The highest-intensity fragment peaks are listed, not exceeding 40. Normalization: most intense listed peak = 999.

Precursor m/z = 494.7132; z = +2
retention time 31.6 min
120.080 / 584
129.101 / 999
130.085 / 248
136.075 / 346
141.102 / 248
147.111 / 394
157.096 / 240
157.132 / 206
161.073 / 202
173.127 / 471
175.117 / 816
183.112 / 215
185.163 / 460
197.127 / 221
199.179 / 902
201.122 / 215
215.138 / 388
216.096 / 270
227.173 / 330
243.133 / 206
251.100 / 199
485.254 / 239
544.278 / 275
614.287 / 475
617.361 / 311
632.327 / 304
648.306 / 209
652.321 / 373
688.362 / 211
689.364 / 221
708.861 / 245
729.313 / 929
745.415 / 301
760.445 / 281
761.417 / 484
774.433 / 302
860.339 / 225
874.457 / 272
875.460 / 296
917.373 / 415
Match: AGMDEYFR
Conf.: high, 99%
Modifications: none; Chemical formula: C43H61N11O14S; Theoretical neutral mass: 987.4120 Da; Precursor error: -0.2 ppm; Matched intensity: 25%; Neutral mass: 987.412 Da
Interpreted peaks: 729.31 = y5+, 175.12 = y1+, 120.08 = immonium F, 614.29 = y4+, 917.37 = y7+, 136.08 = immonium Y

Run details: Enzyme: trypsin. Spectra from Orbitrap Exploris 480, fragmentation method HCD.